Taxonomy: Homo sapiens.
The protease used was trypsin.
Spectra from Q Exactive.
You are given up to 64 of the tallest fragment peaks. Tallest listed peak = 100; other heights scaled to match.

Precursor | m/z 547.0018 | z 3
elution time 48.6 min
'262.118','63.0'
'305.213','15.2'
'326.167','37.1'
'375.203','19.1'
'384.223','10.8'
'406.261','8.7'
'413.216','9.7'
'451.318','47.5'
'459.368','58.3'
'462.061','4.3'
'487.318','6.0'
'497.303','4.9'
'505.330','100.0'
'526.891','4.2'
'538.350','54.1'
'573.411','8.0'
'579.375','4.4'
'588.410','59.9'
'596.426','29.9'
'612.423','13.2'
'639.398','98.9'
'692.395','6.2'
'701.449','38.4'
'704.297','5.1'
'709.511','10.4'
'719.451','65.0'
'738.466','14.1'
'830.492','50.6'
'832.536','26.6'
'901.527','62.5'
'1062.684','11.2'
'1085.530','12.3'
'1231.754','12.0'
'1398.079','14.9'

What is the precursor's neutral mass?
From (m/z − 1.00728) × 3 we get 1637.984 Da.

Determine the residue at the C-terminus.
Lysine, K.

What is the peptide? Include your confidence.
[TMTpro]-TVPVEAVTSK[TMTpro] (0.99)

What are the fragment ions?
- 305.213: whole tag
- 326.167: internal-PVE
- 406.261: b1
- 451.318: y1
- 487.318: b2-18
- 505.330: b2
- 538.350: y2
- 639.398: y3
- 701.449: b4
- 738.466: y4
- 830.492: b5
- 901.527: b6

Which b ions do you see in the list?
b1, b2, b4, b5 and b6.

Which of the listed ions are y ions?
y1, y2, y3 and y4.

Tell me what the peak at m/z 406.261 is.
m/z 406.261, ion b1, the first residue (T), charge 1+.

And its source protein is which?
Src substrate cortactin (CTTN, Q14247), residues 337 to 346.